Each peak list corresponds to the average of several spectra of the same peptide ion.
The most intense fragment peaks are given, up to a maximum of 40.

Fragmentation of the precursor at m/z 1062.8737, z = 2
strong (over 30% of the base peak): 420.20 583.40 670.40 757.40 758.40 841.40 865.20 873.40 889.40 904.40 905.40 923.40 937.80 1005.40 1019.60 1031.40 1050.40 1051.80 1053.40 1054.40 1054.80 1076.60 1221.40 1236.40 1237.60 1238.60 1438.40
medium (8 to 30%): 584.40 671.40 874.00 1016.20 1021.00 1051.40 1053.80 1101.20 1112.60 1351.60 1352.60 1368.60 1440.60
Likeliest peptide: SYEC[+57.0215]M[+15.9949]SDC[+57.0215]GDFSSYMNR [confident, 99%]
Modifications: carbamidomethylation on C4, oxidation on M5 and carbamidomethylation on C8; Formula: C84H121N23O34S4; Calculated monoisotopic mass: 2123.7329 Da; Cleavages seen: 12 of 16; Order not shown by the fragments: S1-Y2, C4-M5, M15-R17
Peak annotations:
* 420.20 = y3
* 583.40 = y4
* 670.40 = y5
* 671.40 = y5 isotope
* 757.40 = y6
* 758.40 = y6 isotope
* 873.40 = y14 2+
* 889.40 = b7
* 904.40 = y7
* 905.40 = y7 isotope
* 937.80 = y15 2+
* 1019.60 = y8
* 1031.40 = b8-H2O
* 1053.80 = precursor-H2O 2+
* 1076.60 = y9
* 1221.40 = b10
* 1236.40 = y10
* 1351.60 = y11
* 1352.60 = y11 isotope
* 1368.60 = b11
* 1438.40 = y12

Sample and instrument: The biological source of the sample is Danio rerio. Fragmentation method: CID. Fragment masses are of low resolution, good to about 0.5 m/z.